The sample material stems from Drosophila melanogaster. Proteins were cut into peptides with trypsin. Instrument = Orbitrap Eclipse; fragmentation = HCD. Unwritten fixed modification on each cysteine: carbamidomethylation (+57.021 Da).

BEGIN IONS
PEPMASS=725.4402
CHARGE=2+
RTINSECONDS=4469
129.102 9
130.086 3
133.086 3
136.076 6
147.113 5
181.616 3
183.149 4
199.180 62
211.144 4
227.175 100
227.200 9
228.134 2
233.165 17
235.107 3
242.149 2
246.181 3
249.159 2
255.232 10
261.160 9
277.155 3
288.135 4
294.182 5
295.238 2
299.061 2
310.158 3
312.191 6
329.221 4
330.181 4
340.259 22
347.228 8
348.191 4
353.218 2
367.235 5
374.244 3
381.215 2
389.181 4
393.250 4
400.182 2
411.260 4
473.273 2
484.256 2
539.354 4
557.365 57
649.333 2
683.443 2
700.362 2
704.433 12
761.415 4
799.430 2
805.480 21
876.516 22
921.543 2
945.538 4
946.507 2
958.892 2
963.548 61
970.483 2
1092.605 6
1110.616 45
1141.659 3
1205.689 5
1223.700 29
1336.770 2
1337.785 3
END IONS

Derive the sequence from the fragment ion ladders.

The precursor at m/z 725.4402 with charge 2+ has a neutral mass of 1448.866 Da.

The y series is read from the C-terminus and starts from water plus a proton (19.018):
y1 147.113: +128.095 = K
y2 246.181: +99.068 = V
y3 347.228: +101.047 = T
y5 557.365: +210.137 = a gap that fits L/I + P (order open)
y6 704.433: +147.068 = F
y7 805.480: +101.047 = T
y8 876.516: +71.036 = A
y9 963.548: +87.032 = S
y10 1110.616: +147.068 = F
y11 1223.700: +113.084 = L/I
Last y ion to whole peptide (MH+): 226.17 = possibly L/I + L/I

Take a proton (1.007) as the start and read the b series from the N-terminus:
b2 227.175: +226.168 = possibly L/I + L/I
b3 340.259: +113.084 = L/I

Result: (226.168 Da)LFSATF(210.137 Da)TVK, incomplete where a mass is shown. I and L are not distinguished.

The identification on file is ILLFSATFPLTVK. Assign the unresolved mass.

Gap 226.168 -> IL (226.168)
Gap 210.137 -> PL (210.137)
Whole peptide: calculated 1448.864 Da, measured 1448.866.

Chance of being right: 0.99
Fragment assignments: b2 227.175, a2 199.180, y9 963.548, y5 557.365, y10 1110.616, y11 1223.700, b3 340.259, y8 876.516, y7 805.480, internal LF-CO 233.165, y6 704.433, y1-H2O 129.102, internal LF 261.160, y3 347.228, internal PLT 312.191, y10-H2O 1092.605, y1 147.113, internal PLT-H2O 294.182, y11-H2O 1205.689, internal LFS-H2O 330.181, y9-H2O 945.538, y5-H2O 539.354, internal PLTV 411.260, internal LFS 348.191, internal PL-CO 183.149, y3-H2O 329.221, internal PL 211.144, y2 246.181, internal FS 235.107, internal LLF 374.244, y1-NH3 130.086, y9-H2O++ 473.273